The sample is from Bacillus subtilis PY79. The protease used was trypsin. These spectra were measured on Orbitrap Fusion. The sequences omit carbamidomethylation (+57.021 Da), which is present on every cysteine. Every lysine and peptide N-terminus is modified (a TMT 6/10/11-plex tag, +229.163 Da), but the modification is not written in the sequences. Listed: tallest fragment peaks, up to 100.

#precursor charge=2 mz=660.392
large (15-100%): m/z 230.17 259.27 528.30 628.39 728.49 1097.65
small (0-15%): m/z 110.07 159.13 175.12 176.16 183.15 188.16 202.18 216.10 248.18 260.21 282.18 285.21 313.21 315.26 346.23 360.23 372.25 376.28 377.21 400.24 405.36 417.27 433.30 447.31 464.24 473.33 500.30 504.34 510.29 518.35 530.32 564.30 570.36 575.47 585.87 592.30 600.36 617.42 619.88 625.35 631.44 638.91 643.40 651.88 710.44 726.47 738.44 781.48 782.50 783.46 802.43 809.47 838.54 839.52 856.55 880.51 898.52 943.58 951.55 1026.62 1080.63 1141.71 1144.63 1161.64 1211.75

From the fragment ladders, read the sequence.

The precursor's neutral mass is 1318.769 Da, given m/z 660.392 and charge 2+.

Take water plus a proton (19.018) as the start and read the y series from the C-terminus:
y1 376.28: +357.26 = K(+229.16)
y2 447.31: +71.03 = A
y3 518.35: +71.04 = A
y4 631.44: +113.09 = L/I
y5 728.49: +97.05 = P
y6 856.55: +128.06 = Q
y7 943.58: +87.03 = S
Going from the last y ion to the whole peptide (MH+): 376.20 = M(+15.99) with the terminal +229.16

b fragments, read from the N-terminus, starting with one proton (1.007):
b1 377.21: +376.20 = M(+15.99) with the terminal +229.16
b2 464.24: +87.03 = S
b3 592.30: +128.06 = Q
b5 802.43: +210.13 = possibly L/I + P
Step from the last b ion to MH+ less water: 499.34 = residues not identified by this step

The peptide that matches is M(+15.99)SQPIAAK, with a calculated mass of 1318.768 Da. The ladders do not distinguish L from I.

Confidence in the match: high
Assignments:
376.28	y1
447.31	y2
518.35	y3
631.44	y4
728.49	y5
856.55	y6
943.58	y7
377.21	b1
464.24	b2
592.30	b3
802.43	b5
839.52	y6-NH3
400.24	b2-CH4SO
528.30	b3-CH4SO
625.35	b4-CH4SO
738.44	b5-CH4SO
809.47	b6-CH4SO
880.51	b7-CH4SO
564.30	a3
628.39	p-CH4SO++
651.88	p-NH3++
282.18	internal PIA
230.17	whole tag